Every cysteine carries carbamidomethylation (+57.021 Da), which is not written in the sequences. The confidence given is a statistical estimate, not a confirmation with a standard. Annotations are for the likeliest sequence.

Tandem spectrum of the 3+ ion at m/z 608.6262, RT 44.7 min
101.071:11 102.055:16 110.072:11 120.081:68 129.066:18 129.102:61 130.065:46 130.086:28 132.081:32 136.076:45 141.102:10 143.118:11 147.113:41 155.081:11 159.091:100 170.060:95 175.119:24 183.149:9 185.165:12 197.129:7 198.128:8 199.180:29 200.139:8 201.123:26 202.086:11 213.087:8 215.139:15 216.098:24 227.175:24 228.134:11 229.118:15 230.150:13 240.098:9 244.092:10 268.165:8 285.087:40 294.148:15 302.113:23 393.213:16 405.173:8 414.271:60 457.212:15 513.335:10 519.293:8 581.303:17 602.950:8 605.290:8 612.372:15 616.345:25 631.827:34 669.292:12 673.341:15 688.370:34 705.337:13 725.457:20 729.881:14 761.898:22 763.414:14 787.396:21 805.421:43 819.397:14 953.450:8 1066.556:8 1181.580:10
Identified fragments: 147.113 is y1+; 294.148 is y2+; 457.212 is y3+; 669.292 is y5+; 705.337 is y11++; 819.397 is y13++; 302.113 is b2+; 129.102 is y1-H2O+; 130.086 is y1-NH3+; 230.150 is y2-CH4SO+; 393.213 is y3-CH4SO+; 605.290 is y5-CH4SO+; 673.341 is y11-CH4SO++; 787.396 is y13-CH4SO++; 602.950 is prec-NH3+++; 102.055 is E immonium; 136.076 is Y immonium; 159.091 is W immonium
First choice: WDINEIDRLPDYM(ox)K
Posterior probability: 99%
Modified residues: oxidation on M13 | Calculated mass: 1822.8560 Da | Intensity explained: 32% | Observed mass: 1822.857 Da | Residues the ladder does not order: N4-L9, P10-D11

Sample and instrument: The biological source of the sample is Nicotiana benthamiana. The study searches for proteins that interact with lipid droplet biogenesis factors in plants. GFP-tagged Arabidopsis LDIP and SEIPIN1 (with or without co-expressed LEC2) or free GFP were transiently expressed in Nicotiana benthamiana leaves and captured on GFP-Trap beads, and co-purified proteins were identified by mass spectrometry. Digested with trypsin. Acquired on Q Exactive.